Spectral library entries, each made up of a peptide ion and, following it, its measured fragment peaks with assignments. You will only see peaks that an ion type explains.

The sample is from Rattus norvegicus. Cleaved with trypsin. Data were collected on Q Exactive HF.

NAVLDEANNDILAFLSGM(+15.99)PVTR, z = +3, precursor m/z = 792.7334
120.08, Intensität 100 [Imm-F] / 158.09, Intensität 26 [a2+] / 175.12, Intensität 17 [y1+] / 186.09, Intensität 33 [b2+] / 285.16, Intensität 54 [b3+] / 472.29, Intensität 29 [y4+] / 612.35, Intensität 39 [y6-CH4SO+] / 676.34, Intensität 41 [y6+]
699.38, Intensität 82 [y7-CH4SO+] / 763.38, Intensität 71 [y7+] / 812.46, Intensität 48 [y8-CH4SO+] / 876.46, Intensität 31 [y8+] / 959.53, Intensität 54 [y9-CH4SO+] / 1023.53, Intensität 28 [y9+] / 1030.57, Intensität 49 [y10-CH4SO+] / 1056.46, Intensität 49 [b10+]
1094.57, Intensität 26 [y10+] / 1143.65, Intensität 33 [y11-CH4SO+] / 1169.54, Intensität 18 [b11+] / 1207.65, Intensität 14 [y11+]
Reliability: 99%

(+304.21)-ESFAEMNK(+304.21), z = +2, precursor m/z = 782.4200
305.21, Intensität 13 [whole tag] / 406.26, Intensität 4 [a1+] / 434.26, Intensität 16 [b1+] / 451.32, Intensität 16 [y1+] / 521.29, Intensität 9 [b2+] / 565.36, Intensität 12 [y2+] / 640.36, Intensität 7 [a3+] / 668.36, Intensität 11 [b3+]
696.40, Intensität 16 [y3+] / 711.40, Intensität 3 [a4+] / 739.40, Intensität 14 [b4+] / 825.45, Intensität 11 [y4+] / 840.44, Intensität 5 [a5+] / 868.44, Intensität 29 [b5+] / 896.48, Intensität 10 [y5+] / 999.48, Intensität 13 [b6+]
1043.55, Intensität 6 [y6+] / 1113.52, Intensität 9 [b7+] / 1130.58, Intensität 11 [y7+] / 1563.83, Intensität 100 [prec+]
Reliability: 99%

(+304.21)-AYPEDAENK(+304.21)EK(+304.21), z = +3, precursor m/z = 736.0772
305.21, Intensität 28 [whole tag] / 348.26, Intensität 16 [a1+] / 376.25, Intensität 64 [b1+] / 451.32, Intensität 33 [y1+] / 511.32, Intensität 16 [a2+] / 539.31, Intensität 67 [b2+] / 580.36, Intensität 19 [y2+] / 880.44, Intensität 43 [b5+]
1080.52, Intensität 14 [b7+] / 1126.71, Intensität 23 [y4+] / 1326.79, Intensität 45 [y6+] / 1667.91, Intensität 100 [y9+] / 1755.90, Intensität 17 [b10+] / 1830.97, Intensität 32 [y10+]
Reliability: 99%